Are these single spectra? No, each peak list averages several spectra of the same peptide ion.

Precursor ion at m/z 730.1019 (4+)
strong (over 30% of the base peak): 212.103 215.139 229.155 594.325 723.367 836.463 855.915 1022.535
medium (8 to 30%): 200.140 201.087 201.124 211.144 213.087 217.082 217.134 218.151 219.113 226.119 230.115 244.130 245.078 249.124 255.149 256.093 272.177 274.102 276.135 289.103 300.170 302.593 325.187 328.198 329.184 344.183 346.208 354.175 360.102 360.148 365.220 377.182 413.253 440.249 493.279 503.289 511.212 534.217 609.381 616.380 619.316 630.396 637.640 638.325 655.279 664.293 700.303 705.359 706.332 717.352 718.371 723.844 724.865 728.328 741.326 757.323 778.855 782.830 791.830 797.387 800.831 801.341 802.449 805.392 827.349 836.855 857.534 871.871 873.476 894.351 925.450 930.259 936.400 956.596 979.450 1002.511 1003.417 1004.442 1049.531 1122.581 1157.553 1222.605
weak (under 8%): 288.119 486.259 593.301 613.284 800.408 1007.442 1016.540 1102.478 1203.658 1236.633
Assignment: AKELC(+57.02)HLPDLTADC(+57.02)AAEWLETFQAK
P(correct): 0.90
Elemental formula: C128H197N33O41S2
Bonds covered: 10 of 24
Species: Escherichia coli
Residues the ladder does not order: A1-K2, L4-A15, A16-E17, A24-K25
Interpreted peaks:
* 200.140 = b2
* 201.124 = y2-NH3
* 218.151 = y2
* 288.119 = internal-TAD
* 328.198 = y3-H2O
* 329.184 = b3
* 344.183 = internal-LET
* 346.208 = y3
* 377.182 = internal-TFQ
* 493.279 = y4
* 594.325 = y5
* 613.284 = internal-PDLTAD
* 638.325 = y11-H2O²⁺
* 705.359 = y6-H2O
* 706.332 = y6-NH3
* 723.367 = y6
* 836.463 = y7
* 1022.535 = y8
* 1222.605 = y10

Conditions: Source organism: Escherichia coli. Fragmentation = HCD.